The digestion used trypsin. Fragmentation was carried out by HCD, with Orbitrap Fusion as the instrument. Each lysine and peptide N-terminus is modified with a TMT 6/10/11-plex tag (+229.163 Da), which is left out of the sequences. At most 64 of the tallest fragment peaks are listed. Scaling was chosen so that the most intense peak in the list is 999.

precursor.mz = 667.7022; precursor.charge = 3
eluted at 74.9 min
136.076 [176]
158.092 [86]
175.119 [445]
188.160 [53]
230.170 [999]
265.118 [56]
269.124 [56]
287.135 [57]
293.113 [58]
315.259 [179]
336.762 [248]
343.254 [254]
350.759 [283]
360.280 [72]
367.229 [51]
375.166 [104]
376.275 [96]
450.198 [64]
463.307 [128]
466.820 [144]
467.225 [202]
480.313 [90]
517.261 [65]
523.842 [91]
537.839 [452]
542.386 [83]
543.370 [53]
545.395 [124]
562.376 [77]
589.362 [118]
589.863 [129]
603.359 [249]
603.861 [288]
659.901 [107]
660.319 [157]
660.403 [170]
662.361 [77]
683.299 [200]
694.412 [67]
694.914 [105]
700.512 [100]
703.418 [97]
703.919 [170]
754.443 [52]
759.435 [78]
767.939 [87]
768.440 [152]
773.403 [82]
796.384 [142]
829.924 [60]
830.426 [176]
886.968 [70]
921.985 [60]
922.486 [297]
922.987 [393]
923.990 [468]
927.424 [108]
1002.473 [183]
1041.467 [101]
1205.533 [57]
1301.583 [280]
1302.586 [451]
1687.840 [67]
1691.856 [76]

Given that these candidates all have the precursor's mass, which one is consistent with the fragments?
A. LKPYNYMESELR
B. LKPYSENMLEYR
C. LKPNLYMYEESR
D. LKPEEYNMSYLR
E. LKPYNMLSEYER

E

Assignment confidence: 0.99
Assignments: 175.119 is y1, 467.225 is y3, 683.299 is y5, 796.384 is y6, 927.424 is y7, 1041.467 is y8, 1301.583 is y10, 829.924 is y11^2+, 343.254 is b1, 700.512 is b2, 350.759 is b2^2+, 537.839 is b5^2+, 603.359 is b6^2+, 659.901 is b7^2+, 703.418 is b8^2+, 767.939 is b9^2+, 158.092 is y1-NH3, 287.135 is y2-NH3, 450.198 is y3-NH3, 694.412 is b8-H2O^2+, 315.259 is a1, 375.166 is int(PYN), 136.076 is Imm-Y, 230.170 is whole tag, 603.861 is b6^2+ isotope, 660.403 is b7^2+ isotope, 694.914 is b8-H2O^2+ isotope, 768.440 is b9^2+ isotope